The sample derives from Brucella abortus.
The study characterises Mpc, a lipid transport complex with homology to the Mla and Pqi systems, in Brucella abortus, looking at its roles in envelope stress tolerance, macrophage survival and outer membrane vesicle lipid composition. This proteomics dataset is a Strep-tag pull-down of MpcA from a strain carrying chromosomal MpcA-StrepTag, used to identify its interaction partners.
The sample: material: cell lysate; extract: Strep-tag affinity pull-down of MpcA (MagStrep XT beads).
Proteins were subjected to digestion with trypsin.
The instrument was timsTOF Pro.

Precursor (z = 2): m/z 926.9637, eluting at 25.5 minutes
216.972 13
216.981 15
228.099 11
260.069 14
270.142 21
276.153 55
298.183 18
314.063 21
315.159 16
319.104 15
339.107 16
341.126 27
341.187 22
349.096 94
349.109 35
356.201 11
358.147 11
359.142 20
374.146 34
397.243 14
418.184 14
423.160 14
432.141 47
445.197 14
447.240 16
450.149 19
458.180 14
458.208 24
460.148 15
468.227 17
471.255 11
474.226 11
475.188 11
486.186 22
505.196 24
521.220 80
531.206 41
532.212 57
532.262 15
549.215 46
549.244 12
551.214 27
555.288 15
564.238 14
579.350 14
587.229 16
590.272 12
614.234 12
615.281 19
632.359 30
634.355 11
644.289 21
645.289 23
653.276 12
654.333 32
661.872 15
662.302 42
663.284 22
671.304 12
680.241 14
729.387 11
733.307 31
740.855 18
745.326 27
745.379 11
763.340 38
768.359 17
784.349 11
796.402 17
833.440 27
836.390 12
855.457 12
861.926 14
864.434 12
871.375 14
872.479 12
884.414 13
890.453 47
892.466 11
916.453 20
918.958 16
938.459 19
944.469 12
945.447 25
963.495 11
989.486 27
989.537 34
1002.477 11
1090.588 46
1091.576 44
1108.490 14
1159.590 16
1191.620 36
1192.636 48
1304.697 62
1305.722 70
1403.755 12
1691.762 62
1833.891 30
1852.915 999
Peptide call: MGC(+57.02)TVITTVGSNDKIEK
Certainty: 0.99
Lower-ranked matches: none
Elemental formula: C76H133N21O28S2; Monoisotopic mass: 1851.9070 Da; Mass error: +3.1 ppm; Bonds covered: 10 of 16; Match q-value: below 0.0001; Taxon: Brucella abortus; Observed mass: 1851.913 Da
Assigned peaks: y2 at 276.15, int(GC(+57.02)T) at 319.10, b3 at 349.10, b4-H2O at 432.14, b4 at 450.15, int(NDKI) at 471.26, a5 at 521.22, b5-H2O at 531.21, b5 at 549.22, y5 at 632.36, b6-H2O at 644.29, b6 at 662.30, y6-NH3 at 729.39, b7-H2O at 745.33, b7 at 763.34, y7 at 833.44, y8 at 890.45, b9-H2O at 945.45, y9 at 989.54, b10-H2O at 1002.48, y10 at 1090.59, y11 at 1191.62, y12 at 1304.70, y13 at 1403.76, p at 1852.92